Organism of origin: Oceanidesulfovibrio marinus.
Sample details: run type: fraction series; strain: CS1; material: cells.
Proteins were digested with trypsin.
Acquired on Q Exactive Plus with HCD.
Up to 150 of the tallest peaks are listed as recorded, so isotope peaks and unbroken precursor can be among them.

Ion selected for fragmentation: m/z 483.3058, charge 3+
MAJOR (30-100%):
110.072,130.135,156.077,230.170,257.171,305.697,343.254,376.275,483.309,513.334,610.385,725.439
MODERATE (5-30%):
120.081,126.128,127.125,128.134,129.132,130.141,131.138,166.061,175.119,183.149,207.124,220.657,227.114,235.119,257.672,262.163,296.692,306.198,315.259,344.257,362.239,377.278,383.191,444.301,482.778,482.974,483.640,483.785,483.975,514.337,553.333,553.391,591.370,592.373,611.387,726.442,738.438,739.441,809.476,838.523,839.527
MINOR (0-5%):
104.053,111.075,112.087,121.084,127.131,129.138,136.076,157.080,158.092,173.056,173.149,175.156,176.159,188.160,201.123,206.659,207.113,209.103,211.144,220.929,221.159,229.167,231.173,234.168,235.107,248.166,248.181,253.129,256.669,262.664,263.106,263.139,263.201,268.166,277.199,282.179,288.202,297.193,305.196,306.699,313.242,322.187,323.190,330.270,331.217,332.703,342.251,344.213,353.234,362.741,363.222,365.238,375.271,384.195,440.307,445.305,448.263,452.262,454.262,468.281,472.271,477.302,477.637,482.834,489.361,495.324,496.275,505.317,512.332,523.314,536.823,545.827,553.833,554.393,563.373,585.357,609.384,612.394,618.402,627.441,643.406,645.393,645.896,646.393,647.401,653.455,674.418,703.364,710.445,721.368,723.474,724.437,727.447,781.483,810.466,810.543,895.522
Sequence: [TMT6plex]-LPLGDLPHK[TMT6plex] [99%]
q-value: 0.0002; Source protein: 5'-nucleotidase SurE (surE, A0ABX6NFR0); Protein positions: 151-159
Interpreted peaks: 110.072 imm H; 111.075 imm H+i; 126.128 reporter ion; 127.125 reporter ion; 127.131 reporter ion; 128.134 reporter ion; 129.132 reporter ion; 129.138 reporter ion; 130.135 reporter ion; 130.141 reporter ion; 131.138 reporter ion; 173.056 int(GD); 183.149 int(PL-CO); 207.124 int(PH-CO); 211.144 int(PL); 230.170 intact tag; 231.173 intact tag+i; 235.119 int(PH); 257.171 y2²⁺; 257.672 y2²⁺+i; 268.166 int(PLG); 305.697 y3²⁺; 306.198 y3²⁺+i; 306.699 y3²⁺+2i; 315.259 a1; 343.254 b1; 344.257 b1+i; 362.239 y4²⁺; 362.741 y4²⁺+i; 376.275 y1; 377.278 y1+i; 383.191 int(PLGD); 384.195 int(PLGD)+i; 440.307 b2; 448.263 y6²⁺; 477.302 precursor-H2O³⁺; 477.637 precursor-H2O³⁺+i; 483.309 precursor³⁺; 483.640 precursor³⁺+i; 483.975 precursor³⁺+2i; 495.324 y2-H2O; 496.275 int(PLGDL); 513.334 y2; 514.337 y2+i; 536.823 b8²⁺; 553.333 y8²⁺; 553.391 b3; 553.833 y8²⁺+i; 554.393 b3+i; 592.373 y3-H2O; 610.385 y3; 611.387 y3+i; 612.394 y3+2i; 723.474 y4; 725.439 b5; 726.442 b5+i; 727.447 b5+2i; 838.523 b6; 839.527 b6+i; 895.522 y6